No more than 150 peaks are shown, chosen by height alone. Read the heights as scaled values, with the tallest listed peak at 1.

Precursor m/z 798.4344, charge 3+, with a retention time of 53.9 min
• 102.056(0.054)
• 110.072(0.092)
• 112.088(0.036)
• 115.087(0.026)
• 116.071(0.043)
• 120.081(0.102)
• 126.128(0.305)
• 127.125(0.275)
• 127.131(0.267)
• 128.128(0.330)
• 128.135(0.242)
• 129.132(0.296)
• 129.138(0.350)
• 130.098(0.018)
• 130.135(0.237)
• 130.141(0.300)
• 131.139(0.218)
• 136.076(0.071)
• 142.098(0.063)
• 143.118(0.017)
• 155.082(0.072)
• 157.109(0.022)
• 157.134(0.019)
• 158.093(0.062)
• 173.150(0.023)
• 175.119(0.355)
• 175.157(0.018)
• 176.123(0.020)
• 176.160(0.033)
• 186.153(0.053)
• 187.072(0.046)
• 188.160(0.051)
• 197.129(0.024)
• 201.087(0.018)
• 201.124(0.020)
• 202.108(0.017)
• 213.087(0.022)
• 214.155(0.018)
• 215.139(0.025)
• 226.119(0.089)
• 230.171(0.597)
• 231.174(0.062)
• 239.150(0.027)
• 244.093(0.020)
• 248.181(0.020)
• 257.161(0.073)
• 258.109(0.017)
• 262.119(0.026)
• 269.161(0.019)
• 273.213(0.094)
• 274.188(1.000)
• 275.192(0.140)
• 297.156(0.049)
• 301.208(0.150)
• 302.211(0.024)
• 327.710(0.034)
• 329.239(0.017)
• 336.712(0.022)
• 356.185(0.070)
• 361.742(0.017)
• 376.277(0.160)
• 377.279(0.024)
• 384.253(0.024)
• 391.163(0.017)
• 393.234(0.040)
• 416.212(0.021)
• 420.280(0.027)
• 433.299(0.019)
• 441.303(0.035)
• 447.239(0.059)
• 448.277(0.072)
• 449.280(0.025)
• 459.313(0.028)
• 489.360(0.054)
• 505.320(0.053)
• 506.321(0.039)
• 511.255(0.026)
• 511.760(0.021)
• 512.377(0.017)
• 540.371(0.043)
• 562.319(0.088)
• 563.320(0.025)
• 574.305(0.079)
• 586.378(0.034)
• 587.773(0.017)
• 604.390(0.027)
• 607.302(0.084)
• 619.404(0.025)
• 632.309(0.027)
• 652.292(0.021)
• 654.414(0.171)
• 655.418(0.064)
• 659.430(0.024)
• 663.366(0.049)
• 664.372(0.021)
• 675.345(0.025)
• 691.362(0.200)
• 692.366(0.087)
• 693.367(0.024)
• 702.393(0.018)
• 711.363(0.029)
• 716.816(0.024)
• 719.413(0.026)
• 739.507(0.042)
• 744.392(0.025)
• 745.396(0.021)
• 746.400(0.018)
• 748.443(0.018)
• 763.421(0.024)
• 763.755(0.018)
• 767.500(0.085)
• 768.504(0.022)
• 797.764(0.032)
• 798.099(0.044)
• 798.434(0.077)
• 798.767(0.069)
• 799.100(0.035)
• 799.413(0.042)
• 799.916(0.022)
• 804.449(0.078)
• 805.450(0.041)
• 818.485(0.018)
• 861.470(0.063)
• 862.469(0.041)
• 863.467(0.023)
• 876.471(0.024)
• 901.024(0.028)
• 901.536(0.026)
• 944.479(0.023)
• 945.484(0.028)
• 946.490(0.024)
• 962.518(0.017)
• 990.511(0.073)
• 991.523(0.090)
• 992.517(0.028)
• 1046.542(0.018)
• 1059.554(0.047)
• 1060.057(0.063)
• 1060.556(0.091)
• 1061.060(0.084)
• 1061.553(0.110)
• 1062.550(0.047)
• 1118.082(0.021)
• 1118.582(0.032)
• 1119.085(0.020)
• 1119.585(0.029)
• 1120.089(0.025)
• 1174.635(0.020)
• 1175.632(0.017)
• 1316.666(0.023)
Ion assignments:
mz,ion
175.119,y1 +R
274.188,y2 +V
702.393,y10++
301.208,b1 +(tmt)-A
448.277,b2 +F
562.319,b3 +N
691.362,b4 +E
804.449,b5 +L
861.470,b6 +G
990.511,b7 +E
1174.635,b9 +AL
1060.556,b15++
157.109,y1-H2O
158.093,y1-NH3
257.161,y2-NH3
273.213,a1
420.280,a2
663.366,a4
962.518,a7
798.434,p+++
187.072,int(GE)
201.087,int(EA)
244.093,int(NE)
258.109,int(GEA)
262.119,int(FN)
391.163,int(FNE)
586.378,int(K(tmt)LD)
102.056,imm(E)
112.088,imm(R-NH3)
120.081,imm(F)
230.171,whole tag
126.128,reporter ion
127.125,reporter ion
127.131,reporter ion
128.128,reporter ion
128.135,reporter ion
129.132,reporter ion
129.138,reporter ion
130.135,reporter ion
130.141,reporter ion
131.139,reporter ion
176.123,y1 13C
231.174,whole tag 13C
275.192,y2 13C
302.211,b1 13C
449.280,b2 13C
563.320,b3 13C
664.372,a4 13C
692.366,b4 13C
693.367,b4 13C2
798.767,p+++ 13C
799.100,p+++ 13C2
805.450,b5 13C
862.469,b6 13C
863.467,b6 13C2
991.523,b7 13C
1061.060,b15++ 13C
1061.553,b15++ 13C2
1175.632,b9 13C
Match: (tmt)-AFNELGEALAEC(cam)K(tmt)LDVR
Reliability: very high
Modifications: a TMT 6/10/11-plex tag on the N-terminus, carbamidomethylation on C12 and a TMT 6/10/11-plex tag on K13; Chemical formula: C99[13C]8H175N25[15N]2O32S; Calculated monoisotopic mass: 2392.2826 Da; Mass error: -0.5 ppm; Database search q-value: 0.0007; Protein match: Myosin-binding protein C, fast-type (Mybpc2, Q5XKE0); Protein's organism: Mus musculus; Observed mass: 2392.281 Da

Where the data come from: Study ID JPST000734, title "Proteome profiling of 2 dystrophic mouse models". The sample material stems from Mus musculus. Sample details: strain: C57BL/6 background; material: tibialis anterior muscle; health: mixed: healthy and Duchenne muscular dystrophy models; multiplexed genotypes: wild type, mdx, mdx52 (3 mice each); fraction: IEF fraction 41. The proteins had been digested by trypsin. Recorded with HCD fragmentation (instrument: Q Exactive).